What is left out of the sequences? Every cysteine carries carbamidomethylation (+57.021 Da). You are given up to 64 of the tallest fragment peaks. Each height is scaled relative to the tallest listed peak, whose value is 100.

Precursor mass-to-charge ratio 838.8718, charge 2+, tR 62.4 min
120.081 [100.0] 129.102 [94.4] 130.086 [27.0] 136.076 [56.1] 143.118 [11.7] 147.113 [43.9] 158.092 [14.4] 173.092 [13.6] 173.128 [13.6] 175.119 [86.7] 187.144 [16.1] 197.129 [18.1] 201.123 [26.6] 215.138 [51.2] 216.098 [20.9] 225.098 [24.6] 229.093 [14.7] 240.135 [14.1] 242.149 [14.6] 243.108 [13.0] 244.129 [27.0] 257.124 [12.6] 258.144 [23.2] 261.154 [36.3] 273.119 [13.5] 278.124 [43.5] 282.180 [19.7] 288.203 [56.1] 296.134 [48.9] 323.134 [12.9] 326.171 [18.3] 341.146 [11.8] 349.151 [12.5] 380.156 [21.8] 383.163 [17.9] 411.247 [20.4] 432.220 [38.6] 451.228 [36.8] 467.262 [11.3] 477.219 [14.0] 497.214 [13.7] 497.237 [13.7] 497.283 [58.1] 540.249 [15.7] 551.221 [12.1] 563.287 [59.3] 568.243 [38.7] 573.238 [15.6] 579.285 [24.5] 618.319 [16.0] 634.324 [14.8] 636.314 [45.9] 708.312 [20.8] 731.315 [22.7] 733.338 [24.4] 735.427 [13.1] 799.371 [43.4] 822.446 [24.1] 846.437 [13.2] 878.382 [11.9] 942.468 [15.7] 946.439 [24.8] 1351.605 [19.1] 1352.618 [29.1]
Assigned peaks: immonium F 120.081; y1-H2O 129.102; immonium Y 136.076; b3 296.134; y6 636.314; y1 147.113; b3-H2O 278.124; y7 799.371; b6 568.243; y4 432.220; y2 261.154; y2-NH3 244.129; y1-NH3 130.086; y8 946.439; y5 579.285; b7 731.315; b4 383.163; a6 540.249; b5 497.214; SNA internal 273.119; NAY internal 349.151; b6-NH3 551.221; b8 878.382
Proposed peptide: SAHSNAYFYGFGNNK
Confidence in the match: very high, 99%
Close rivals: none found
Mods: none; Elemental formula: C76H101N21O23; Monoisotopic mass: 1675.7379 Da; Share of listed intensity explained: 46%; Backbone bonds with an ion: 11 of 14; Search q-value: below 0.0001; Source protein: CAAX prenyl protease (G4VC95); Location: 271-285; Precursor neutral mass: 1675.729 Da

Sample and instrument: Taxonomy: Schistosoma mansoni. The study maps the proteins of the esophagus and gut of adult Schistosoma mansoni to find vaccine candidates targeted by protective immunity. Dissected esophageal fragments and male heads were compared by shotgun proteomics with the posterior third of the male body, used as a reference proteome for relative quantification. Experimental condition: material: male head; time: adult, 45 days after mouse infection; sex: male. Digestion enzyme: trypsin.